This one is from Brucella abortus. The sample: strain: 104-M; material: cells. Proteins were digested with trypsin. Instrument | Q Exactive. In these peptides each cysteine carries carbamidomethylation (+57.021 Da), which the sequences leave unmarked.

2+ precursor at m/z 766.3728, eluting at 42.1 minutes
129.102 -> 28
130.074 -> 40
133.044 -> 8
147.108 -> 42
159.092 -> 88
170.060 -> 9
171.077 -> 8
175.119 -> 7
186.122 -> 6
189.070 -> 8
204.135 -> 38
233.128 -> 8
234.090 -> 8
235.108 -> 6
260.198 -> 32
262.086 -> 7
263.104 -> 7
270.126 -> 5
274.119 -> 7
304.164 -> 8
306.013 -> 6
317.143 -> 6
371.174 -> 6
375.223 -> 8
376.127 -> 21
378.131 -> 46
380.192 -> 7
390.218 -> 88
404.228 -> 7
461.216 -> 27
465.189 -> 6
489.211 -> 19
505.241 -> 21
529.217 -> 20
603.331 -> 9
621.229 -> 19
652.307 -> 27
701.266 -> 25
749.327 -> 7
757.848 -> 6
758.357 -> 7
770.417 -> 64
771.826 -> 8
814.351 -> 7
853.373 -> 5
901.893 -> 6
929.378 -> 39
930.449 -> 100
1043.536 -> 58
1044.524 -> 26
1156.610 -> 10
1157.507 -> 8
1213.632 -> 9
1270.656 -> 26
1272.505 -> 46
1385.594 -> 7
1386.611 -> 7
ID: CTGGLICPAQAVER
Certainty: very strong, 99%
Modifications: only the fixed ones
Chemical formula: C62H106N20O21S2
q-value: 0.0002
From protein: DNA ligase (ligA, Q57C89)
Residues: 448-461
Protein's organism: Brucella abortus
Stretches of unproven order: C1-T2, P8-V12
Fragment ions: [(133.044, "a1"), (175.119, "y1"), (234.090, "a2"), (262.086, "b2"), (304.164, "y2"), (371.174, "int(ICP)"), (376.127, "b4"), (461.216, "a5"), (489.211, "b5"), (757.848, "p-NH3^2"), (770.417, "y7"), (930.449, "y8"), (1043.536, "y9"), (1156.610, "y10"), (1213.632, "y11"), (1270.656, "y12")]